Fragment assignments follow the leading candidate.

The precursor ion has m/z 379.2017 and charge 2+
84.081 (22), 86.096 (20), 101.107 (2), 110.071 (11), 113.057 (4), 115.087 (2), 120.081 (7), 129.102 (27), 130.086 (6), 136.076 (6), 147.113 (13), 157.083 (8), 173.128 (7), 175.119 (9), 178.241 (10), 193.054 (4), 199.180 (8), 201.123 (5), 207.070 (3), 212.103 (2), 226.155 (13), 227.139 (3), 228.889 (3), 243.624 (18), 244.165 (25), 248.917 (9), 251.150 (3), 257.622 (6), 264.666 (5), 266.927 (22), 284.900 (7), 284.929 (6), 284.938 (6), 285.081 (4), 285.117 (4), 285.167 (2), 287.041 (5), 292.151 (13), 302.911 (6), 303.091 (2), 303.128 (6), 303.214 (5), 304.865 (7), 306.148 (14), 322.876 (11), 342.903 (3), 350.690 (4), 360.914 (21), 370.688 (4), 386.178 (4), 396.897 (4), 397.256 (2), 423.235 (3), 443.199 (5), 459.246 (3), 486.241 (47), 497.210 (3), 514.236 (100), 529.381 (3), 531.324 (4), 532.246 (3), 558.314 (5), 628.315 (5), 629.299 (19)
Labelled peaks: y1 147.113 | y2 244.165 | y5++ 264.666 | y7++ 350.690 | b4 386.178 | b5 443.199 | b6 514.236 | b6++ 257.622 | b7++ 306.148 | y1-H2O 129.102 | y1-NH3 130.086 | y2-H2O 226.155 | y2-NH3 227.139 | b6-NH3 497.210 | a6 486.241 | precursor-NH3++ 370.688 | internal RGA 285.167 | immonium K-NH3 84.081 | immonium K 101.107
Candidate peptides: {"GGDRGAPK": "firm"}
Monoisotopic mass: 756.3879 Da | Precursor mass error: +1.3 ppm | Bonds covered: 6 of 7 | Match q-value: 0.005 | Protein: Myelin basic protein (MBP, P02686) | Position in protein: 180-187 | Taxon: Homo sapiens | Neutral mass: 756.389 Da

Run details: Taxon: Homo sapiens. Recorded for this sample: material: post mortem brain cortex. Protease used: trypsin. These are HCD spectra acquired on Orbitrap Fusion Lumos.